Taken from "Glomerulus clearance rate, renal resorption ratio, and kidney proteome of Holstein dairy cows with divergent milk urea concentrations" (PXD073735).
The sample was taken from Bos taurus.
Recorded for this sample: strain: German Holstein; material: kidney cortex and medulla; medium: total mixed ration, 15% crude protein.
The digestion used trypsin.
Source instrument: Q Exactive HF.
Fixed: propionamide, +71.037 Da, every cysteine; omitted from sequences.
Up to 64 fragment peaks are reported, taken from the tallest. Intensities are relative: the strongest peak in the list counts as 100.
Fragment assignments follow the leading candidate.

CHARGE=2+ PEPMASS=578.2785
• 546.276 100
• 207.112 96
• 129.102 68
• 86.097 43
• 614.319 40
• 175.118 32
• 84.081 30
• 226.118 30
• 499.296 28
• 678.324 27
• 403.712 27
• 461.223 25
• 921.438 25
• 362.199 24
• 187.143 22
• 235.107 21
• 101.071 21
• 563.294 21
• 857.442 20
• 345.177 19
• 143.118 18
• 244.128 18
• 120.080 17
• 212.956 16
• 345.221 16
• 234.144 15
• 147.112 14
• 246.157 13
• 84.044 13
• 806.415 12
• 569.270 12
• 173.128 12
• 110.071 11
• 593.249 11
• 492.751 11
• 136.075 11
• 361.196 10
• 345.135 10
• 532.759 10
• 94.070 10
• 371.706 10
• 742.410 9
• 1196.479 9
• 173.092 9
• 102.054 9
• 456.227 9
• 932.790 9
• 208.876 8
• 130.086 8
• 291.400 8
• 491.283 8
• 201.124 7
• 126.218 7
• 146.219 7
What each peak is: y1 175.118, y2 246.157, y3 345.221, y5 563.294, y6 678.324, y7 806.415, y7(2+) 403.712, y8 921.438, y8(2+) 461.223, b2 235.107, b5 593.249, y5-CH4SO 499.296, y5-NH3 546.276, y6-CH4SO 614.319, y8-CH4SO 857.442, a2 207.112, precursor-H2O(2+) 569.270, internal DK 244.128, K-NH3 immonium 84.081, F immonium 120.080
Match: SFDKDAM[+15.9949]VAR (very strong)
Modified residues: oxidation on M7
Elemental formula: C48H78N14O17S
Precursor mass error: +3.0 ppm
Explained intensity: 54%
Bonds covered: 7 of 9
From protein: Transaldolase (TALDO1, Q2TBL6)
Protein positions: 112-121
Species: Bos taurus
Precursor neutral mass: 1154.542 Da
Termini: one end was not made by the enzyme